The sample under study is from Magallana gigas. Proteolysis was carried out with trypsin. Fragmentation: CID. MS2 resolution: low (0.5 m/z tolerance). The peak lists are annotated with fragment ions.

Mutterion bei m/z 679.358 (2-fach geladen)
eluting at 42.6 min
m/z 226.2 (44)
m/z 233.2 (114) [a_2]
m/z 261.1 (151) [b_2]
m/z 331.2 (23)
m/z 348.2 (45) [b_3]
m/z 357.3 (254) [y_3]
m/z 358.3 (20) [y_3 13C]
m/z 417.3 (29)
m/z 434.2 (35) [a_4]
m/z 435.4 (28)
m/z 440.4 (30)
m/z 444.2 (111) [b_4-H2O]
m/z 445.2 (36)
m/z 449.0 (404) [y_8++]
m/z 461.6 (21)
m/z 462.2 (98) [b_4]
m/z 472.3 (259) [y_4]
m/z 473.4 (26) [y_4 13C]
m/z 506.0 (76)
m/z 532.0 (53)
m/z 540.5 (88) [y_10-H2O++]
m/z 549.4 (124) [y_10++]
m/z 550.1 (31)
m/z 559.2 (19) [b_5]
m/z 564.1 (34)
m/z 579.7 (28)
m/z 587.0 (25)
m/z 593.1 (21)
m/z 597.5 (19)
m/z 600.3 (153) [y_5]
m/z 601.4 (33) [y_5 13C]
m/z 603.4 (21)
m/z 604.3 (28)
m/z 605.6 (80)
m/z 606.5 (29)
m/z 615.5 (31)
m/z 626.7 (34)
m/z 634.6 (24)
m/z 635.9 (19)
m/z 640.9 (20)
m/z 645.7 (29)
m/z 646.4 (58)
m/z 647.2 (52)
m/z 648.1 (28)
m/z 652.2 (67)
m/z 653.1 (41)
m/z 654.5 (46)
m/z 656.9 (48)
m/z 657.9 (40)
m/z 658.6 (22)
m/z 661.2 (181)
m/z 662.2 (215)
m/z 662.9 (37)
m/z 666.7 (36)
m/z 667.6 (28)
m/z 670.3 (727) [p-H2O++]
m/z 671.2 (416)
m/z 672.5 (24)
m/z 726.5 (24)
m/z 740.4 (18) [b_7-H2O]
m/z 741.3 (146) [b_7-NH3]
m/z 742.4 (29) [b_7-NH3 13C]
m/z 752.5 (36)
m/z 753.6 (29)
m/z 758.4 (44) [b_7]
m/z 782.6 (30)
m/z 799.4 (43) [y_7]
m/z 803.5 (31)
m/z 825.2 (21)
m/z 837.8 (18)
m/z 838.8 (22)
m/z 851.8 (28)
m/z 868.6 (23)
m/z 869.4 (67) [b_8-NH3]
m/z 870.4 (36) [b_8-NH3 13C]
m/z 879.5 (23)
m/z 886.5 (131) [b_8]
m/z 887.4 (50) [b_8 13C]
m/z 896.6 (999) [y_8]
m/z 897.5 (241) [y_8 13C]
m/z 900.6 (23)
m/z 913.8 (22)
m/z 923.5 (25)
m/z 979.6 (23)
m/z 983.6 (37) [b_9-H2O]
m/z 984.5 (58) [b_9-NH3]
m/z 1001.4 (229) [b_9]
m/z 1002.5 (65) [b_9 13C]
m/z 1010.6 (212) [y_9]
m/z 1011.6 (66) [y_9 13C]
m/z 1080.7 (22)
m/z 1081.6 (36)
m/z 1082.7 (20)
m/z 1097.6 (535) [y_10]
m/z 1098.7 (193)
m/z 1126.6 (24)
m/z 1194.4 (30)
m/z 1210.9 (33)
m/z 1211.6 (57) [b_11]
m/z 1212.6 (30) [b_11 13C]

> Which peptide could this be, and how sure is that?
FLSNPQAQDPLK
Match confidence: 0.99
Alternatives: none found

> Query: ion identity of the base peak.
Ion y_8 is the peak at m/z 896.6: the last 8 residues (PQAQDPLK), charge 1+.